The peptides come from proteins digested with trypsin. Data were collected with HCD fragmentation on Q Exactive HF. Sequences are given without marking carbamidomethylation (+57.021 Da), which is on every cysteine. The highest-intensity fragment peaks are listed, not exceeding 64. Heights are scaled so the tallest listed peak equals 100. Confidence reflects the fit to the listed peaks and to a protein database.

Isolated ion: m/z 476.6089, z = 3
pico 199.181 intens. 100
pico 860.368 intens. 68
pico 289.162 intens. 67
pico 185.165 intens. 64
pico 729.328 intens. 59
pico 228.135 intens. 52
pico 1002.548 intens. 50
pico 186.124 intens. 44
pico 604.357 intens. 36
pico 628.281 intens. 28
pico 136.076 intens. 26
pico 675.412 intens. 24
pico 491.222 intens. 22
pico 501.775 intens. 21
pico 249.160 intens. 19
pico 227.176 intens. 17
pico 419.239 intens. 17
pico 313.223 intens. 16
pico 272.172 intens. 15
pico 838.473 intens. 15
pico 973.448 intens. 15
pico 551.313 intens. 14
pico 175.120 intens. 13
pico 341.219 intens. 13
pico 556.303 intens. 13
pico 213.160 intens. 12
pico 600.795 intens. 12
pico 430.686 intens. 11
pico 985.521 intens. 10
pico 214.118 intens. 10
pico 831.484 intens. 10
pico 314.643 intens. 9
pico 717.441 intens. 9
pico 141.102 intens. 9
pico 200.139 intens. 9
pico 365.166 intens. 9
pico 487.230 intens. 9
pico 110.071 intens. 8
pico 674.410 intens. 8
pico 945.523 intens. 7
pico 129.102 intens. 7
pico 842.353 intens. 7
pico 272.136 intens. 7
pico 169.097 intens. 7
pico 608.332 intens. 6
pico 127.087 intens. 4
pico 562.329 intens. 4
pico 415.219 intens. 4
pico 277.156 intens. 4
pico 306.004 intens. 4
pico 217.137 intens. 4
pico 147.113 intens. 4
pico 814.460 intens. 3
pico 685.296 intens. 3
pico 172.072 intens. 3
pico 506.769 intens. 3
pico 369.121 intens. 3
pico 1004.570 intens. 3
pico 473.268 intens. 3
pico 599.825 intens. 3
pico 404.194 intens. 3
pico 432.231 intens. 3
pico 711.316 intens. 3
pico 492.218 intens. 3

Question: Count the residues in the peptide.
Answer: Its length is 13 residues.

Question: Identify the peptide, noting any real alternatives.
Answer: VINVGNNLGKFPR
Conf.: 99%

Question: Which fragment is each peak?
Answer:
- 185.17: a2
- 1002.55: y9
- 604.36: y5
- 501.78: y9 2+
- 419.24: y3
- 272.17: y2
- 551.31: y10 2+
- 175.12: y1
- 213.16: b2
- 985.52: y9-NH3
- 831.48: y7
- 717.44: y6
- 945.52: y8
- 608.33: y11 2+
- 814.46: y7-NH3
- 473.27: y8 2+
- 599.83: y11-NH3 2+
Likely co-fragmented peptide: LIGGLIMTHSDNR, charge 3, m/z 476.25; its peaks: b2 227.18, y2 289.16, b4 341.22, y4 491.22, y5 628.28, y6 729.33, y7 860.37, y8 973.45